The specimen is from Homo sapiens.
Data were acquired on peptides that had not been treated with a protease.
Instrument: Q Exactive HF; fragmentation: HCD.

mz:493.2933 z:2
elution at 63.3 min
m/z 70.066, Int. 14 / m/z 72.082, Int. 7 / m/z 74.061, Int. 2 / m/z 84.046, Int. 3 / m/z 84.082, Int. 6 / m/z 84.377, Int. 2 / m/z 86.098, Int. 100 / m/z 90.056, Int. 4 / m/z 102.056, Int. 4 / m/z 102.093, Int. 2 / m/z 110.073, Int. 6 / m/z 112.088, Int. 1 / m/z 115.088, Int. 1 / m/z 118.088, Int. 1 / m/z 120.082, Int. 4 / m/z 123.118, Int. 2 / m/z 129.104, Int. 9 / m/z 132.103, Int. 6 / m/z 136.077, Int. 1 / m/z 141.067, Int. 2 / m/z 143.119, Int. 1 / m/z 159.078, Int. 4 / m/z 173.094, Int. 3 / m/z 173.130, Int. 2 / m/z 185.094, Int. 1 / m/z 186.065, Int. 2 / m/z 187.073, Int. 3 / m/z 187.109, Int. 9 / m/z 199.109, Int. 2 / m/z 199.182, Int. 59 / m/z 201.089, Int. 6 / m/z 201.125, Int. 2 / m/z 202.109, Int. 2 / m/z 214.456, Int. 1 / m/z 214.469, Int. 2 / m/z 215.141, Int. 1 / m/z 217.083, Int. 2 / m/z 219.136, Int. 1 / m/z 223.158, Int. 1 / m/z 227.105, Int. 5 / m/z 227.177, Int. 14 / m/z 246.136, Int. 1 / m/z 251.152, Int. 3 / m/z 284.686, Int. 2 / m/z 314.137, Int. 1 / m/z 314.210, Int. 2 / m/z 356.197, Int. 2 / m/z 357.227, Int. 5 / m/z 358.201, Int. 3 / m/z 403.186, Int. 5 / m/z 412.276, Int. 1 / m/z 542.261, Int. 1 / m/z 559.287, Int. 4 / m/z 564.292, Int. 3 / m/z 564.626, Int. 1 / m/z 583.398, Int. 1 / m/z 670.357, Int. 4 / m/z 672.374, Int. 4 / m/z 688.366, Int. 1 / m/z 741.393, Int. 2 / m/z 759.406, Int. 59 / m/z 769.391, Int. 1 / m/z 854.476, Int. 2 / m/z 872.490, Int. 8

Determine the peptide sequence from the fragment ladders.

For precursor m/z 493.2933 and charge 2+: neutral mass 984.572 Da.

y series, C-terminal residue first, counted from water plus a proton (19.018):
y1 90.056: +71.038 = A
y 403.186: +313.130 = a gap (residues unknown)
y 559.287: +156.101 = R
y 672.374: +113.087 = L/I
y 759.406: +87.032 = S
y 872.490: +113.084 = L/I
Spacing between the final y ion and MH+: 113.09 = L/I

For the b series, read from the N-terminus and start from a proton (1.007):
b2 227.177: +226.170 = a gap consistent with L/I + L/I
b3 314.210: +87.033 = S
b5 583.398: +269.188 = a gap consistent with L/I + R

What the steps support is LLSLR<gap 313.130>A; they leave the rest open. Each L may be isoleucine.

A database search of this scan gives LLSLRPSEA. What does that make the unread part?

313.130: PSE, 313.127 by calculation
Peptide mass: 984.560 Da (calculated).

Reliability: firm
Annotation:
| m/z | ion |
|---|---|
| 90.056 | y1 |
| 403.186 | y4 |
| 559.287 | y5 |
| 672.374 | y6 |
| 759.406 | y7 |
| 872.490 | y8 |
| 227.177 | b2 |
| 314.210 | b3 |
| 583.398 | b5 |
| 201.089 | y2-H2O |
| 542.261 | y5-NH3 |
| 741.393 | y7-H2O |
| 854.476 | y8-H2O |
| 199.182 | a2 |
| 173.130 | internal LS-CO |
| 185.094 | internal PS |
| 201.125 | internal LS |
| 217.083 | internal SE |
| 314.137 | internal PSE |
| 357.227 | internal SLR |
| 70.066 | imm P |
| 84.046 | imm E-H2O |
| 86.098 | imm L/I |
| 102.056 | imm E |
| 112.088 | imm R-NH3 |